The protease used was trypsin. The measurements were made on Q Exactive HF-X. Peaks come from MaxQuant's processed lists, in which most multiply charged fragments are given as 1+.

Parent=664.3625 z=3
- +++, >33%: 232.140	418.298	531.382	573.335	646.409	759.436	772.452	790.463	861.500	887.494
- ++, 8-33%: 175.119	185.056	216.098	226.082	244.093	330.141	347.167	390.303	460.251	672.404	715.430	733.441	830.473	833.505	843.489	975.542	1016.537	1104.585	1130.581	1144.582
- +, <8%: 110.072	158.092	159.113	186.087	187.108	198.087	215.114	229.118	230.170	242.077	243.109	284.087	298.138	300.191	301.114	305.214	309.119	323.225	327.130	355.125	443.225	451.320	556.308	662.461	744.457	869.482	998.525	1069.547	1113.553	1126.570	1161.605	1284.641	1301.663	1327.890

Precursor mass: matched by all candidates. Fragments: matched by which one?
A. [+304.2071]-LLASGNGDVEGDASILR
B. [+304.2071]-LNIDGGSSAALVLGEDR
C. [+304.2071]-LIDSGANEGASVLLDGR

C

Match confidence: 99%
What each peak is:
| m/z | ion |
|---|---|
| 232.140 | y2 |
| 887.494 | y9 |
| 790.463 | b5 |
| 759.436 | y7 |
| 861.500 | b6 |
| 573.335 | y5 |
| 418.298 | b1 |
| 646.409 | b3 |
| 531.382 | b2 |
| 772.452 | b5-H2O |
| 672.404 | y6 |
| 1104.585 | b8 |
| 460.251 | y4 |
| 830.473 | y8 |
| 733.441 | b4 |
| 715.430 | b4-H2O |
| 975.542 | b7 |
| 244.093 | internal NE |
| 347.167 | y3 |
| 1016.537 | y10 |
| 226.082 | internal NE-H2O |
| 833.505 | a6 |
| 1144.582 | b9-NH3 |
| 1130.581 | y11 |
| 175.119 | y1 |
| 216.098 | internal SGA |
| 390.303 | a1 |
| 843.489 | b6-H2O |
| 330.141 | y3-NH3 |
| 998.525 | y10-H2O |
| 301.114 | internal NEG |
| 305.214 | tag ion |
| 158.092 | y1-NH3 |
| 186.087 | internal AN |
| 869.482 | y9-H2O |
| 215.114 | y2-NH3 |
| 159.113 | internal SV-CO |
| 1161.605 | b9 |
| 187.108 | internal SV |
| 300.191 | internal SVL |
| 1301.663 | b11-H2O |
| 1113.553 | y11-NH3 |
| 198.087 | internal SGA-H2O |
| 229.118 | internal ID |
| 243.109 | internal GAN |
| 556.308 | y5-NH3 |
| 443.225 | y4-NH3 |